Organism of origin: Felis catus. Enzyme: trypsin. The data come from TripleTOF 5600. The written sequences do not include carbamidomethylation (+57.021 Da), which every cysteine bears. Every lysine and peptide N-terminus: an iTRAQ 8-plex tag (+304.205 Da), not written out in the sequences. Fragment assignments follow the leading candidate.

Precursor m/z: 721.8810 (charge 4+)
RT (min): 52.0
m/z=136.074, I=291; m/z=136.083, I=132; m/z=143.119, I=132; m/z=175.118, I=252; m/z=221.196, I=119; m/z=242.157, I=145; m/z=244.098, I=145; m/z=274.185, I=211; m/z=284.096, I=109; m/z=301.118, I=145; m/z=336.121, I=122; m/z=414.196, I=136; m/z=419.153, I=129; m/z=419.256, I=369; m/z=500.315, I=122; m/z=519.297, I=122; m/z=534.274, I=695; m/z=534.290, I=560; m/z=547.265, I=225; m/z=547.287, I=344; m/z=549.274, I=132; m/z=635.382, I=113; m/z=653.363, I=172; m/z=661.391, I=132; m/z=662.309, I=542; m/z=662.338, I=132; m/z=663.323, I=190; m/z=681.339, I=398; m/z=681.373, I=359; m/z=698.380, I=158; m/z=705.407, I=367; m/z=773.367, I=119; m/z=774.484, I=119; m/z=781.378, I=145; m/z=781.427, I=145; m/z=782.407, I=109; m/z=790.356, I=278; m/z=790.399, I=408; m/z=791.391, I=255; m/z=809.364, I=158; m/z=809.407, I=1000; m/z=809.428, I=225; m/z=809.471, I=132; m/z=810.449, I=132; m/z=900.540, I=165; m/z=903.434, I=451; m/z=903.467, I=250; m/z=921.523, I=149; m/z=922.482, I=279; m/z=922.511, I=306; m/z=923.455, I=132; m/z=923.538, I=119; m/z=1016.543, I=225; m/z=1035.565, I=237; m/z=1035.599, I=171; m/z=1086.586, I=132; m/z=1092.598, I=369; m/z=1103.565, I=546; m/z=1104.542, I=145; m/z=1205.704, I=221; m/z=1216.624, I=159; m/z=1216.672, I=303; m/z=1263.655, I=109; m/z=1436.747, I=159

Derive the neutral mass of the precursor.
A neutral mass of 2883.495 Da follows from (m/z − 1.00728) × 4.

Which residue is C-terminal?
Arginine [R].

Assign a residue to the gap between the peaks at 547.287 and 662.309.
Subtraction gives 115.022, which matches the residue mass of aspartate (D) (115.027).

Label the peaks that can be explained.
y1 +R at 175.118, y2 +V at 274.185, y5 +SGE at 547.287, y6 +D at 662.309, y7 +Q at 790.356, y8 +L at 903.467, y9 +L at 1016.543, y10 +S at 1103.565, y11 +L at 1216.672, y13 +GY at 1436.747, b1 +N at 419.256, b2 +D at 534.290, b3 +F at 681.339, b4 +Q at 809.407, b5 +L at 922.482, b6 +I at 1035.565, b7 +G at 1092.598, b8 +I at 1205.704, b4-H2O at 791.391, a3 at 653.363, internal-DGY at 336.121, internal-GIQD at 414.196, imm. Y at 136.074

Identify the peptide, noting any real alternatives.
- NDFQLIGIQDGYLSLLQDSGEVR [99%]

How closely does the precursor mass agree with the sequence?
The calculated m/z comes out at 721.8803, for an error of +1.0 ppm.

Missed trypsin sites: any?
No missed cleavages.